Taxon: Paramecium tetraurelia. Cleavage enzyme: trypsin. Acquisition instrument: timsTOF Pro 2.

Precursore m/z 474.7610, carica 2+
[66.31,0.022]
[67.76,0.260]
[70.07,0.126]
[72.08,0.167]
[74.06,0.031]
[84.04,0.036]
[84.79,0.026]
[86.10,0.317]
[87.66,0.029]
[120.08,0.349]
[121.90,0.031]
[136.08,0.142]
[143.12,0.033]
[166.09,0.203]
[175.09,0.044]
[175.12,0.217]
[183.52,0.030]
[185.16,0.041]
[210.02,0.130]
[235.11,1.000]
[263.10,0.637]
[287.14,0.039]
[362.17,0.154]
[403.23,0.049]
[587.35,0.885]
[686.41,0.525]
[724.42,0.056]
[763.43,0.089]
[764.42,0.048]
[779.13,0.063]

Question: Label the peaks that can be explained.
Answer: {"72.08": "imm V", "84.04": "imm E-H2O", "86.10": "imm L/I", "120.08": "imm F", "175.12": "y1", "235.11": "a2", "263.10": "b2", "287.14": "y2-NH3", "362.17": "b3", "403.23": "y3", "587.35": "y5", "686.41": "y6"}

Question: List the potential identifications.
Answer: DFVLAVER (fairly high, 95%)

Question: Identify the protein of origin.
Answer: Beta/gamma crystallin 'Greek key' domain-containing protein (GSPATT00029566001, A0BK69), residues 168 to 175.

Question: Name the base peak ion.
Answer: Ion: a2. m/z: 235.11. Corresponds to the first 2 residues (DF), charge 1+, minus CO.